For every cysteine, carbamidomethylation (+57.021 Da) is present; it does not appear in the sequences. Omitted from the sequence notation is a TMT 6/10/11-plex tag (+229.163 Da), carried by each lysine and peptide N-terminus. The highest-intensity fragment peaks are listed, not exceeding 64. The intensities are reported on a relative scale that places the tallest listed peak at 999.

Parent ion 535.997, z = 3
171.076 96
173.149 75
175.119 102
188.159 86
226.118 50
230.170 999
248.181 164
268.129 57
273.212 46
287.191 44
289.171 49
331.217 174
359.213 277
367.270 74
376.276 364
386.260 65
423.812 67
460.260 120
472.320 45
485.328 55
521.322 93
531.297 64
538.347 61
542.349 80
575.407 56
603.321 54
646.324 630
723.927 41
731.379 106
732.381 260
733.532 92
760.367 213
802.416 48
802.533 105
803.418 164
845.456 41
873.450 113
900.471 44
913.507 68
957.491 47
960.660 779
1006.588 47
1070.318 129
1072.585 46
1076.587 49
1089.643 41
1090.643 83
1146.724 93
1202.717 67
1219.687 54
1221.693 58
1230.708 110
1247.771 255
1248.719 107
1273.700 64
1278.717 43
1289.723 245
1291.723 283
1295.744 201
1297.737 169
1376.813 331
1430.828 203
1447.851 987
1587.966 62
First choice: ETADNLKK
Confidence in the match: 99%
Other contenders: -
Mods: only the fixed ones
Backbone bonds with an ion: 7 of 7
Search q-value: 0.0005
Observed mass: 1604.969 Da
Fragment assignments:
ion	m/z
cleaved tag	230.170
a1+	331.217
b1+	359.213
y2++	367.270
y1+	376.276
y3++	423.812
b2+	460.260
y4-NH3++	472.320
b3+	531.297
y5++	538.347
b4+	646.324
y2+	733.532
b5+	760.367
a6+	845.456
b6+	873.450
y4+	960.660
y6+	1146.724
a7+	1202.717
b7+	1230.708
y7+	1247.771

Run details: Enzyme: trypsin. MS used: Orbitrap Fusion Lumos.